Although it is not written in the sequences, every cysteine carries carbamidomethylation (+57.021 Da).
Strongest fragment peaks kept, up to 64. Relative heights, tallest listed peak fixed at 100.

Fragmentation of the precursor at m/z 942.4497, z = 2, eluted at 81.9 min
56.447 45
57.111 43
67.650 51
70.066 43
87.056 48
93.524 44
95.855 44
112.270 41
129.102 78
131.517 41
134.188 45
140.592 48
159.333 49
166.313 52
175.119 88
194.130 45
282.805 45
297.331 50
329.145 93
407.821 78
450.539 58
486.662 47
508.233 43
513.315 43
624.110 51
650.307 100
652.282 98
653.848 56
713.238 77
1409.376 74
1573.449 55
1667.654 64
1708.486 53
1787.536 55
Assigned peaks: 175.119 y1 +R, 508.233 y3 +M[Oxidation]W, 650.307 y5 +AA, 329.145 b3 +VND, 652.282 b5 +WH, 87.056 imm(N)
What it could be:
* VNDWHLNNAGIAAM[Oxidation]WR | 0.90
Mods: oxidation on M14; Formula: C83H122N26O23S; Theoretical neutral mass: 1882.8897 Da; Intensity explained: 24%; Backbone bonds with an ion: 5 of 15; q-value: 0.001; From protein: 6-phosphogluconate dehydrogenase, decarboxylating (CNAG_07561, J9VI11); Location: 349-364; Protein's organism: Cryptococcus neoformans; Measured neutral mass: 1882.885 Da; Order not shown by the fragments: V1-D3, W4-H5, L6-I11, M14-W15

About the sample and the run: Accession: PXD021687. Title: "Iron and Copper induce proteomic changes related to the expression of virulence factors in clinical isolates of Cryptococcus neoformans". In terms of species, the sample is from Cryptococcus neoformans VNI. Sample conditions: strain: clinical isolate 2807 (VNI); material: cytoplasmic protein extract of yeast cells; medium: minimal medium. The protein sample was treated with trypsin for digestion. The mass spectrometer was Q Exactive HF.